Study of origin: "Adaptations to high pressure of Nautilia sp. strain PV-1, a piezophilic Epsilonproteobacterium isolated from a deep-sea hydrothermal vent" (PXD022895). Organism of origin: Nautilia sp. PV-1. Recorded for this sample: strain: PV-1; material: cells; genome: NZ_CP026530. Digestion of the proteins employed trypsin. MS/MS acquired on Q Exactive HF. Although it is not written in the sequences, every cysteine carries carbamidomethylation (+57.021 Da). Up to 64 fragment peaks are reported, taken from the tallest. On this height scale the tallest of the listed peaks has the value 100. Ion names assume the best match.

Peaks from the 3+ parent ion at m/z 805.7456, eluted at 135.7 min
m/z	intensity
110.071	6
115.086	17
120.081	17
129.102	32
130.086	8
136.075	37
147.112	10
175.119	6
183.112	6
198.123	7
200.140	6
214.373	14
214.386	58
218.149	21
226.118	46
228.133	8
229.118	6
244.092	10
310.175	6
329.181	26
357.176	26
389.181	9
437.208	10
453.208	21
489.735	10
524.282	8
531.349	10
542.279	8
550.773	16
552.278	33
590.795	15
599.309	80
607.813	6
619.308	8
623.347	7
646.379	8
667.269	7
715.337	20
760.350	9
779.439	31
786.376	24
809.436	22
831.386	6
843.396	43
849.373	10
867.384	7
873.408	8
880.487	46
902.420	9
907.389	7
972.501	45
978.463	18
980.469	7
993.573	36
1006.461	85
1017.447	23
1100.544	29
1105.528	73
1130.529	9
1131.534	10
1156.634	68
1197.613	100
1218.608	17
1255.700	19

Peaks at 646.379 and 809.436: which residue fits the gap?
The residue matching the gap of 163.057 is tyrosine (Y), residue mass 163.063.

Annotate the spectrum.
y1 +K 147.112, y2 +A 218.149, y5 +SLI 531.349, y6 +D 646.379, y7 +Y 809.436, y8 +Y 972.501, y10 +PQ 1197.613, y10^2+ 599.309, b4 453.208, b5 +V 552.278, b6 +Y 715.337, b7 +A 786.376, b8 +G 843.396, b9 +Y 1006.461, b10 +V 1105.528, b11 +I 1218.608, y1-H2O 129.102, y1-NH3 130.086, y2-H2O 200.140, y10-NH3^2+ 590.795, a5 524.282, a9 978.463, internal-PQ-CO 198.123, internal-PQ 226.118, internal-PQY 389.181, internal-PQYYD 667.269, Imm-H 110.071, Imm-Y 136.075

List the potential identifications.
VDTHVYAGYVIPQYYDSLIAK (prob. 99%)
Likely also present: AGDIVYLTGVIYTAR, charge 2, m/z 806.44; its peaks: y1 175.119, b3 244.092, b4 357.176, b6 619.308, y5 623.347, y7 779.439, y8 880.487, y9 993.573, y10 1156.634, y11 1255.700